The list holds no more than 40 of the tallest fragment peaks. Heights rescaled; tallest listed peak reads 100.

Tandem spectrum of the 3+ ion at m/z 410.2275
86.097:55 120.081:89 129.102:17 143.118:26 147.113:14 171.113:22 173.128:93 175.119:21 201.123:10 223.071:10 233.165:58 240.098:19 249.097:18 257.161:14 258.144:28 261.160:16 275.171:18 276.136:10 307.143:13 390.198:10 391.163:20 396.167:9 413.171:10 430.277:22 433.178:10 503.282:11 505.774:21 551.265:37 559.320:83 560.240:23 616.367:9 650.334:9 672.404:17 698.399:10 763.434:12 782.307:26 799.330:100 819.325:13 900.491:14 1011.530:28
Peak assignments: 86.10 imm L/I, 120.08 imm F, 129.10 y1-H2O, 147.11 y1, 173.13 a2, 201.12 b2, 257.16 y2-H2O, 258.14 y2-NH3, 275.17 y2, 390.20 y3, 503.28 y4, 505.77 y8-H2O²⁺, 616.37 y5, 763.43 y6, 900.49 y7, 1011.53 y8-NH3
Best candidate: SLQHFLLDQK (99%)
Mods: none
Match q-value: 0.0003
Precursor neutral mass: 1227.661 Da
Order not shown by the fragments: S1-L2

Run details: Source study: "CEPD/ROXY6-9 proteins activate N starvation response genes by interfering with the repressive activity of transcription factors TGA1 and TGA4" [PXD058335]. The sample under study is from Arabidopsis thaliana. Experimental condition: strain: Col-0; material: root; treatment: biotin 150 µM, 1 h; extract: streptavidin pull-down of biotinylated proteins. Proteolysis was carried out with trypsin. Instrument used: Q Exactive HF. The peak lists were processed by MaxQuant, which moves fragments of known charge to their 1+ m/z.